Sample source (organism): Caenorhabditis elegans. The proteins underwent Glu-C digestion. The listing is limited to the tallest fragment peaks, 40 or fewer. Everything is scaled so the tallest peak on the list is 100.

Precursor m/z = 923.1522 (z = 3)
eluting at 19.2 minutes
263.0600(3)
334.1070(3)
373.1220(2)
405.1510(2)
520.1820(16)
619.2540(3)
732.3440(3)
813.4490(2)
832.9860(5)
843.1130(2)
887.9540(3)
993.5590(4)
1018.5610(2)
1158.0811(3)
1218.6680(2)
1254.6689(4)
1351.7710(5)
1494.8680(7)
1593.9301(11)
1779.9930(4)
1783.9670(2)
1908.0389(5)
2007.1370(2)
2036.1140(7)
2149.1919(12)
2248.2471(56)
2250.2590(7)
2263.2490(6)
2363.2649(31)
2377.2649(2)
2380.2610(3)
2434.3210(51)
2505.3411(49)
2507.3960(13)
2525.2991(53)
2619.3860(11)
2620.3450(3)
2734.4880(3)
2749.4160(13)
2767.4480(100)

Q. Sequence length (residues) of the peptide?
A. 25 residues in total.

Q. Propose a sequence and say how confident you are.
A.
* IEPIPKTVDPKLYVADQQLVDAADE (near certain)

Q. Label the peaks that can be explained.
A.
y5 520.1820
y6 619.2540
y7 732.3440
b15(2+) 832.9860
y16(2+) 887.9540
b9 993.5590
b18(2+) 1018.5610
y21(2+) 1158.0811
y23-NH3(2+) 1254.6689
b13 1494.8680
b14 1593.9301
b16 1779.9930
b17 1908.0389
b18 2036.1140
b19 2149.1919
b20 2248.2471
b21 2363.2649
b22 2434.3210
b23 2505.3411
y23 2525.2991
b24 2620.3450
precursor 2767.4480

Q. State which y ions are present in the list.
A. y5, y6, y7, y16, y21 and y23.